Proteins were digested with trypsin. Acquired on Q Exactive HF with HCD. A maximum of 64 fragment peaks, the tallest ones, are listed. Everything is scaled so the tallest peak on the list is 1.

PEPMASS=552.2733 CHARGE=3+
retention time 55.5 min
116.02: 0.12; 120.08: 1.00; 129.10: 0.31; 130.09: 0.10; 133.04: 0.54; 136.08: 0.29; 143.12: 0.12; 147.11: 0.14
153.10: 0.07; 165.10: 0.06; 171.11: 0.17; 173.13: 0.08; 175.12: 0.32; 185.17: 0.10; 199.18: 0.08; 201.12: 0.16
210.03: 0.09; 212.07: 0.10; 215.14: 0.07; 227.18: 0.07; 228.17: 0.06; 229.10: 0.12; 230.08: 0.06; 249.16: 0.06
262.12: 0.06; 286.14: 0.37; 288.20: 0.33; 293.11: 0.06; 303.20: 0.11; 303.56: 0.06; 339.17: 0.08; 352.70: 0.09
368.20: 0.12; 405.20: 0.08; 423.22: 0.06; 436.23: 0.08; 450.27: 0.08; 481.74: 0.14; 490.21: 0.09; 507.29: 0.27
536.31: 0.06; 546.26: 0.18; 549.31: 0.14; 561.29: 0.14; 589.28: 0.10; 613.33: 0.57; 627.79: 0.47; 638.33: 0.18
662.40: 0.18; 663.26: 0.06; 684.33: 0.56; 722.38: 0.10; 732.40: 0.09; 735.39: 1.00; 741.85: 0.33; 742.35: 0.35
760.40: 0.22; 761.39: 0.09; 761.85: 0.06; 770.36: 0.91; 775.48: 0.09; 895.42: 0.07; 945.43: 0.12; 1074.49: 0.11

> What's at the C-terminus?
K, that is, lysine.

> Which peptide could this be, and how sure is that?
1) KVGVNDFC[Carbamidomethyl]PMGFGVK: 0.99

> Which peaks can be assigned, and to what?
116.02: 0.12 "none"; 120.08: 1.00 "Imm-F"; 129.10: 0.31 "y1-H2O"; 130.09: 0.10 "y1-NH3"; 133.04: 0.54 "Imm-C(cam)"; 136.08: 0.29 "none"; 143.12: 0.12 "none"; 147.11: 0.14 "y1"
153.10: 0.07 "none"; 165.10: 0.06 "none"; 171.11: 0.17 "none"; 173.13: 0.08 "none"; 175.12: 0.32 "none"; 185.17: 0.10 "none"; 199.18: 0.08 "none"; 201.12: 0.16 "none"
210.03: 0.09 "none"; 212.07: 0.10 "none"; 215.14: 0.07 "none"; 227.18: 0.07 "none"; 228.17: 0.06 "b2"; 229.10: 0.12 "none"; 230.08: 0.06 "none"; 249.16: 0.06 "none"
262.12: 0.06 "int(GFG)"; 286.14: 0.37 "none"; 288.20: 0.33 "none"; 293.11: 0.06 "none"; 303.20: 0.11 "y3"; 303.56: 0.06 "none"; 339.17: 0.08 "none"; 352.70: 0.09 "none"
368.20: 0.12 "y7++"; 405.20: 0.08 "none"; 423.22: 0.06 "none"; 436.23: 0.08 "none"; 450.27: 0.08 "y4"; 481.74: 0.14 "none"; 490.21: 0.09 "int(PMGFG)"; 507.29: 0.27 "y5"
536.31: 0.06 "none"; 546.26: 0.18 "none"; 549.31: 0.14 "none"; 561.29: 0.14 "none"; 589.28: 0.10 "int(PMGFGV)"; 613.33: 0.57 "b6"; 627.79: 0.47 "none"; 638.33: 0.18 "y6"
662.40: 0.18 "none"; 663.26: 0.06 "none"; 684.33: 0.56 "none"; 722.38: 0.10 "none"; 732.40: 0.09 "a7"; 735.39: 1.00 "y7"; 741.85: 0.33 "none"; 742.35: 0.35 "none"
760.40: 0.22 "b7"; 761.39: 0.09 "none"; 761.85: 0.06 "none"; 770.36: 0.91 "none"; 775.48: 0.09 "none"; 895.42: 0.07 "y8"; 945.43: 0.12 "none"; 1074.49: 0.11 "none"

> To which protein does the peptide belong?
Biglycan (BGN, P21810), residues 314 to 328.

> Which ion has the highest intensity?
m/z 120.08: Imm-F, the immonium ion of phenylalanine.

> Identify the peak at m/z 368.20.
It is y7++ at m/z 368.20: the last 7 residues (PMGFGVK), charge 2+.

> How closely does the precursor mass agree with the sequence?
The mass error is -1.6 ppm, as the calculated m/z is 552.2742.